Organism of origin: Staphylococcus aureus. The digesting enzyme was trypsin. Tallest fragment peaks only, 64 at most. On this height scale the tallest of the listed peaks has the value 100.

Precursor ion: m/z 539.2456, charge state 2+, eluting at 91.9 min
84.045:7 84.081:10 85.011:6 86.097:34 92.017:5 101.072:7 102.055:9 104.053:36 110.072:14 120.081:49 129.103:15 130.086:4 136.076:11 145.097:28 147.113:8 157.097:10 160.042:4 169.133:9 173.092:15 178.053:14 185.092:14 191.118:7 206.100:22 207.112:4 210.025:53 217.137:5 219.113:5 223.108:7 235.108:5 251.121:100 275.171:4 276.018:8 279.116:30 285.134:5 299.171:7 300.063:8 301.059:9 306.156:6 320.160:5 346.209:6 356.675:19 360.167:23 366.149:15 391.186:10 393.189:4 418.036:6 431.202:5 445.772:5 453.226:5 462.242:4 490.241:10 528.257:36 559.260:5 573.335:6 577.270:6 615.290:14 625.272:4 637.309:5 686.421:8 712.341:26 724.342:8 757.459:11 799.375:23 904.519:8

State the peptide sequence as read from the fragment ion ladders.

In neutral form, the 2+ precursor at m/z 539.2456 has a mass of 1076.477 Da.

y ladder as read from the C-terminus, with water plus a proton (19.018) as the base:
y2 223.108: +204.090 = tentatively F + G, order unknown
y3 360.167: +137.059 = H
y4 431.202: +71.035 = A
y5 528.257: +97.055 = P
y6 615.290: +87.033 = S
y7 712.341: +97.051 = P
y8 799.375: +87.034 = S
Intact peptide (MH+) less the final y ion: 278.11 = tentatively D + Y, or F + M, order unknown

b ions read from the N-terminal end; the starting point is a proton (1.007):
b2 279.116: +278.109 = tentatively D + Y, or F + M, order unknown
b3 366.149: +87.033 = S

Sequence with mass gaps: <278.109>SPSPAH<204.090>.

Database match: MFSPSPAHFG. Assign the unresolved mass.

The gap of 278.109 is MF, calculated 278.109.
The gap of 204.090 is FG, calculated 204.090.
Total: 1076.475 Da calculated, 1076.477 Da from the precursor.

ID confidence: 99%
Peak identities:
104.053	immonium M
110.072	immonium H
120.081	immonium F
157.097	internal SP-CO
185.092	internal SP
207.112	internal FS-CO
223.108	y2
235.108	internal FS
251.121	a2
279.116	b2
285.134	internal HF
306.156	internal PAH
356.675	y7++
360.167	y3
366.149	b3
391.186	y8-H2O++
393.189	internal SPAH
431.202	y4
453.226	internal PAHF
490.241	internal PSPAH
528.257	y5
615.290	y6
637.309	internal PSPAHF
712.341	y7
799.375	y8